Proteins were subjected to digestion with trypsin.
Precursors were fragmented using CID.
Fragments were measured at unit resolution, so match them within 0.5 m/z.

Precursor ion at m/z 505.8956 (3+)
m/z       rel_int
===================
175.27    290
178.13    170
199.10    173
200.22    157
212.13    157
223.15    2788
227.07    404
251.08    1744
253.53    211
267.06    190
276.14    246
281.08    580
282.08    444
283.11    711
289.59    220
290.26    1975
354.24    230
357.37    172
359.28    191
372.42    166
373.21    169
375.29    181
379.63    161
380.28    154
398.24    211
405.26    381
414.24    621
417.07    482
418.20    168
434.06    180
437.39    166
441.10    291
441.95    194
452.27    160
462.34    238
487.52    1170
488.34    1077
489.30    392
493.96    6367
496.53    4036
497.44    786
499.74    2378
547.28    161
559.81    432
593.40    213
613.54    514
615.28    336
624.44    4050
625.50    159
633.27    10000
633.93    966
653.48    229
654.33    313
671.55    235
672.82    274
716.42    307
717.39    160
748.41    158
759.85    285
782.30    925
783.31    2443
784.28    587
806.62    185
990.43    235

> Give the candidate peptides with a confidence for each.
SYFKPADNSTDDR
Match probability: 99%

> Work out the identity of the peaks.
y1 at 175.27; a2 at 223.15; b2 at 251.08; y2 at 290.26; y6 2+ at 354.24; b3 at 398.24; b8 2+ at 462.34; y10 2+ at 559.81; y5 at 593.40; y11-H2O 2+ at 624.44; y11 2+ at 633.27; b12 2+ at 671.55; y9 at 990.43